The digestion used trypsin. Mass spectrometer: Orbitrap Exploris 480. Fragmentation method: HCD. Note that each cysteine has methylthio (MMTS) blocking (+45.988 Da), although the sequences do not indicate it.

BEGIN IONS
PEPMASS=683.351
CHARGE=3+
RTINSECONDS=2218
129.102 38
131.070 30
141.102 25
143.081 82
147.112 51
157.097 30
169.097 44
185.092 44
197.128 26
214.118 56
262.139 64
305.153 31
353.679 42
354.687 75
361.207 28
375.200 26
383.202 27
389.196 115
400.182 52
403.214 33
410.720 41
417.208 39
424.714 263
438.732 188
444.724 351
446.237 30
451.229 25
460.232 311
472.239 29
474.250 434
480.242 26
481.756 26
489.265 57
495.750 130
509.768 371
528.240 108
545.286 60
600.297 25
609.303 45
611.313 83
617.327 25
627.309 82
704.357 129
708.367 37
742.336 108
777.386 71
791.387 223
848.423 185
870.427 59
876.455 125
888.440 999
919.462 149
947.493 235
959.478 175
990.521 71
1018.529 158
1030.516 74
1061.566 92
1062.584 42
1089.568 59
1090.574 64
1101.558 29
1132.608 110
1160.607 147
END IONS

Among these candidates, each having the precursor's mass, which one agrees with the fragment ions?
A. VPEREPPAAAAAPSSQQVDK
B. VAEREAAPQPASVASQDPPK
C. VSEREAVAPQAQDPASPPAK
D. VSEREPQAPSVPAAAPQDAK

A. The b and y ions that match come to 27 for A, 1 for B, 1 for C and 1 for D.

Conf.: 99%
Matched peaks: y1-H2O+ = 129.10; internal PA-CO = 141.10; internal AA = 143.08; y1+ = 147.11; internal PS-CO = 157.10; internal PA = 169.10; internal PS = 185.09; b2+ = 197.13; internal AAA = 214.12; y2+ = 262.14; b6++ = 354.69; y3+ = 361.21; internal PER = 383.20; internal PSSQ = 400.18; b7++ = 403.21; b8++ = 438.73; y8++ = 444.72; y4-NH3+ = 472.24; b9++ = 474.25; y9++ = 480.24; y4+ = 489.27; b10++ = 509.77; internal PSSQQ = 528.24; b11++ = 545.29; y5-NH3+ = 600.30; b5+ = 611.31; y5+ = 617.33; internal PSSQQV = 627.31; y6+ = 704.36; b6+ = 708.37; y7+ = 791.39; y8-H2O+ = 870.43; b8+ = 876.46; y8+ = 888.44; b9+ = 947.49; y9+ = 959.48; b10+ = 1018.53; y10+ = 1030.52; a11+ = 1061.57; b11+ = 1089.57; b11+ 13C = 1090.57; y11+ = 1101.56; a12+ = 1132.61; b12+ = 1160.61